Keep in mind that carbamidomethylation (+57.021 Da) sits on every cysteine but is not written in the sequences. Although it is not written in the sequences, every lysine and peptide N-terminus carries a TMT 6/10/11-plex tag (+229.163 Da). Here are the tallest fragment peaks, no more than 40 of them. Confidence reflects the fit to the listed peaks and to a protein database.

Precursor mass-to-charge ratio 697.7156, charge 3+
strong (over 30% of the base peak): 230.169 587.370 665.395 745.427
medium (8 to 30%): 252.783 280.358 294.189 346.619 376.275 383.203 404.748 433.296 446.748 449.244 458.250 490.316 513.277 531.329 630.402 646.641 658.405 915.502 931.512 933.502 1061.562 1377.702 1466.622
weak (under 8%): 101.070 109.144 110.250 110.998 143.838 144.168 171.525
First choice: VTTVDSTQVDGTAPGGK
Est. probability: 0.99
Mods: only the fixed ones
Formula: C83[13C]8H153N21[15N]2O32
Mass error: -0.5 ppm
Backbone bonds with an ion: 11 of 16
From protein: FERM domain-containing protein (EPB41L1, A0ABI7ZQX0)
Taxon: Felis catus
Precursor neutral mass: 2090.125 Da
Order not fixed by the main ion series: V1-T3, S6-T7, D10-T12
Marked peaks:
y4 587.37
b5 745.43
cleaved tag 230.17
y4(2+) 294.19
b4 630.40
y1 376.28
b8 1061.56
b3 531.33
b7 933.50
y5 658.41
b7-18 915.50
y2 433.30
y3 490.32
y8 931.51
Imm-Q 101.07

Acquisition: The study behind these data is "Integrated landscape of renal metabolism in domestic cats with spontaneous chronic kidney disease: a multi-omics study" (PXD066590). Species of origin: Felis catus. Conditions of this sample: material: kidney cortex. Digest: trypsin. The mass spectrometer was Orbitrap Fusion Lumos.